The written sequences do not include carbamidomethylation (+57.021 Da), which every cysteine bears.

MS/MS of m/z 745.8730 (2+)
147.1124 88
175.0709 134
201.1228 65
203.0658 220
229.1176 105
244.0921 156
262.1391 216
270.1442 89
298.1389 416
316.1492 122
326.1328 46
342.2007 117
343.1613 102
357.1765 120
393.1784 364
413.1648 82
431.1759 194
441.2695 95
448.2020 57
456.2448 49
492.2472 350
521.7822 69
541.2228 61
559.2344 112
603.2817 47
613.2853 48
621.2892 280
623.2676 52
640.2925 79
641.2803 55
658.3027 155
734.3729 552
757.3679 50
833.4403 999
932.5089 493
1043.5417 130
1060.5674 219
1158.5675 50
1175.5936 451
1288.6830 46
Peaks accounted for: 147.1124 y1 +K; 262.1391 y2 +D; 393.1784 y3 +M; 492.2472 y4 +V; 621.2892 y5 +E; 734.3729 y6 +L; 833.4403 y7 +V; 932.5089 y8 +V; 1060.5674 y9 +Q; 1175.5936 y10 +D; 1288.6830 y11 +L; 203.0658 b2 +N[+0.9840]S; 316.1492 b3 +L; 431.1759 b4 +D; 559.2344 b5 +Q; 658.3027 b6 +V; 757.3679 b7 +V; 603.2817 y5-H2O; 1043.5417 y9-NH3; 521.7822 y9-H2O++; 1158.5675 y10-NH3; 298.1389 b3-H2O; 413.1648 b4-H2O; 541.2228 b5-H2O; 640.2925 b6-H2O; 641.2803 b6-NH3; 175.0709 a2; 201.1228 internal-SL; 229.1176 internal-LD; 244.0921 internal-DQ; 342.2007 internal-VLE; 343.1613 internal-DQV; 357.1765 internal-LDQ; 441.2695 internal-VVLE; 456.2448 internal-LDQV
Sequence: N[+0.9840]SLDQVVLEVMDK
Confidence in the match: confident, 99%
Modifications: deamidation on N1 | Formula: C63H107N15O24S | Calculated mass: 1489.7334 Da | Mass error: -1.3 ppm | Matched intensity: 96% | Bond coverage: 11 of 12

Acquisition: Material from Homo sapiens was analysed. Proteolytic enzyme: trypsin. These are HCD spectra.